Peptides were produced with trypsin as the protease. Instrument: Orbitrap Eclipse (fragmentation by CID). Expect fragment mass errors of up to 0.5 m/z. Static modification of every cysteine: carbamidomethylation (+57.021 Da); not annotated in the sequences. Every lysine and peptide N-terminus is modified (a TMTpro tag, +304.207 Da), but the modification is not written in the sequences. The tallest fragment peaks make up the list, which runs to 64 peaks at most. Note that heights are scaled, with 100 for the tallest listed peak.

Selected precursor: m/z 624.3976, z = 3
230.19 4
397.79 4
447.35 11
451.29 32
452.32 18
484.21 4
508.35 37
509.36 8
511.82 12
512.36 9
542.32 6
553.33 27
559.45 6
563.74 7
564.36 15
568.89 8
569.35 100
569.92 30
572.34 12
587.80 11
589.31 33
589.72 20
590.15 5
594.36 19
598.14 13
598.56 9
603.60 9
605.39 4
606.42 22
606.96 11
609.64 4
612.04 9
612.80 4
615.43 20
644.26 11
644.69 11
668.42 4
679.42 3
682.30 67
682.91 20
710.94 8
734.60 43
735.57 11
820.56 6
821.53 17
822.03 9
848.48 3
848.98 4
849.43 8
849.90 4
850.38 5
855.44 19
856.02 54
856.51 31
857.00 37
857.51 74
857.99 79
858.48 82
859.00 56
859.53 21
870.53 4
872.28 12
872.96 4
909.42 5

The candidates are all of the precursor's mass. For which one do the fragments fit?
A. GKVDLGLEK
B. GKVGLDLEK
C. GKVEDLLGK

The answer is C, GKVEDLLGK. Matching the b and y ions to the spectrum gives 5 for A, 5 for B and 10 for C.

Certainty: very strong, 99%
Explained peaks: 397.79 [b2^2] | 447.35 [b3^2] | 451.29 [y1] | 508.35 [y2] | 509.36 [y2+i] | 511.82 [b4^2] | 569.35 [b5^2] | 682.30 [b7^2] | 710.94 [b8^2] | 734.60 [y4] | 735.57 [y4+i] | 849.43 [y5]